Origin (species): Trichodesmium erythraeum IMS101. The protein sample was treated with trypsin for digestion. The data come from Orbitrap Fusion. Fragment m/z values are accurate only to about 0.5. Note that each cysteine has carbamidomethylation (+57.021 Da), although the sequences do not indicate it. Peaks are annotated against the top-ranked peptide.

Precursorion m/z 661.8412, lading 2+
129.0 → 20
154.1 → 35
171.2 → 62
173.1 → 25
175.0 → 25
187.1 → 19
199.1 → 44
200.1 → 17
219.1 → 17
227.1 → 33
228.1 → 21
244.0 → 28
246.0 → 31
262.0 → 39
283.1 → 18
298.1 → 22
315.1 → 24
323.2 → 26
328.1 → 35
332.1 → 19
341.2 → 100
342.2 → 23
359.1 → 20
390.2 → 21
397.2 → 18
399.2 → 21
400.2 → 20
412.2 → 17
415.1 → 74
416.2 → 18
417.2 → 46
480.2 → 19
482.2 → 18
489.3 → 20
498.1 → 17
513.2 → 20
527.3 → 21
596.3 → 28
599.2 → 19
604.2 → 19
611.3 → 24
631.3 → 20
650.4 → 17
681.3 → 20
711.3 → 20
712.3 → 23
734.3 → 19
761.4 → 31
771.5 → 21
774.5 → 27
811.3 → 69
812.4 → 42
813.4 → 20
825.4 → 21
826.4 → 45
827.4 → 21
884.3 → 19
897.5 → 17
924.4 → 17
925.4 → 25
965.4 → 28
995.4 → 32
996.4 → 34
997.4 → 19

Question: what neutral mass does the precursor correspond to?
It is 1321.668 Da, since (m/z − 1.00728) × 2 gives that value.

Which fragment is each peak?
175.0,y1 +R
480.2,y4 +GTF
611.3,y5 +M
811.3,y7 +TV
924.4,y8 +I
995.4,y9 +A
199.1,b2 +TP
328.1,b3 +E
399.2,b4 +A
712.3,b7 +ITV
825.4,b8-H2O
171.2,a2
812.4,y7 13C

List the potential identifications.
TPEAITVMGTFR
Conf.: 0.99

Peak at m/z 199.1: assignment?
The annotation at m/z 199.1 is b2, which stands for the first 2 residues (TP), charge 1+.

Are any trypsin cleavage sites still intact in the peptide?
No missed cleavages.

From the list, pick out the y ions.
y1, y4, y5, y7, y8 and y9.

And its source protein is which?
Bile acid beta-glucosidase (Tery_3568, Q10YM2), residues 784 to 795.